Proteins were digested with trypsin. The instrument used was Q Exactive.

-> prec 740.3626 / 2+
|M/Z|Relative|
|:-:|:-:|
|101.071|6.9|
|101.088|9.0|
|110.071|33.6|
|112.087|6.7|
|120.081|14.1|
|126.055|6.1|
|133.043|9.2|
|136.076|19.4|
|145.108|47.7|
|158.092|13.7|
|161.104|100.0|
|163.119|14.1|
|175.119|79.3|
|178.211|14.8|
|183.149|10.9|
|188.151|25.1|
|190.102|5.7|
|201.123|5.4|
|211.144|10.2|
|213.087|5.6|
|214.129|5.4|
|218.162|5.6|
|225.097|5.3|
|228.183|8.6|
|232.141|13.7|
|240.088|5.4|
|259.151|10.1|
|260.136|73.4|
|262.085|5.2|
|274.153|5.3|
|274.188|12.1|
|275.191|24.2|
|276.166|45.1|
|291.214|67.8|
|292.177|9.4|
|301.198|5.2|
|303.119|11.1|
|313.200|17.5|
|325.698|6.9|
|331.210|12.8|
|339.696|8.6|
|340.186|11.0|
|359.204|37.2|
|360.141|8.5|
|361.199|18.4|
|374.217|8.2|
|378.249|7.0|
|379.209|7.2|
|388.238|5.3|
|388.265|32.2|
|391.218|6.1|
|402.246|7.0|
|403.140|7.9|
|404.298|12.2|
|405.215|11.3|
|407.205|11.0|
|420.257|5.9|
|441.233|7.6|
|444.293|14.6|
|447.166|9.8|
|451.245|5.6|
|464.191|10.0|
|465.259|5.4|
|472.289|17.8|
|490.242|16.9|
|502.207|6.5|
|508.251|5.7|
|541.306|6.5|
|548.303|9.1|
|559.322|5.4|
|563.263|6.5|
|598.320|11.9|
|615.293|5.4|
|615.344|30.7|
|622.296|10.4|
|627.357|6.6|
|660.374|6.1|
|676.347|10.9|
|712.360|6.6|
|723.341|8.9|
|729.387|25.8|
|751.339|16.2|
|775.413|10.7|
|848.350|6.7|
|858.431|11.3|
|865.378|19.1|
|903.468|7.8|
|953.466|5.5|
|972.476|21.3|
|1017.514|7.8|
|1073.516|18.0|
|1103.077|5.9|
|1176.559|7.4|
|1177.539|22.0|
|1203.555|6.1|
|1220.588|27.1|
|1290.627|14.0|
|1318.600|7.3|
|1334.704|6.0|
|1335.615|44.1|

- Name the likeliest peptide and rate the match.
  (+144.10)-DFTNENPLETR
Reliability: 99%
Other contenders: none found

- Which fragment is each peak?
  112.087 -> immonium R-NH3, 120.081 -> immonium F, 145.108 -> whole tag, 158.092 -> y1-NH3+, 175.119 -> y1+, 232.141 -> a1+, 260.136 -> b1+, 276.166 -> y2+, 340.186 -> internal PLE, 379.209 -> a2+, 407.205 -> b2+, 441.233 -> internal PLET, 490.242 -> b3-H2O+, 508.251 -> b3+, 598.320 -> y5-NH3+, 615.344 -> y5+, 622.296 -> b4+, 712.360 -> y6-NH3+, 723.341 -> a5+, 729.387 -> y6+, 751.339 -> b5+, 848.350 -> b6-NH3+, 858.431 -> y7+, 865.378 -> b6+, 972.476 -> y8+, 1073.516 -> y9+, 1203.555 -> y10-NH3+, 1220.588 -> y10+

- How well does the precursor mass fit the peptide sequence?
  m/z (calc) = 740.3634; error = -1.1 ppm.

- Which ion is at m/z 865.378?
  m/z 865.378 is labelled b6+, which refers to the first 6 residues (DFTNEN), charge 1+.

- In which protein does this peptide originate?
  Sodium/potassium-transporting ATPase subunit alpha-1 (Atp1a1, Q8VDN2), residues 230 to 240.

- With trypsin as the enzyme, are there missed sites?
  There are none.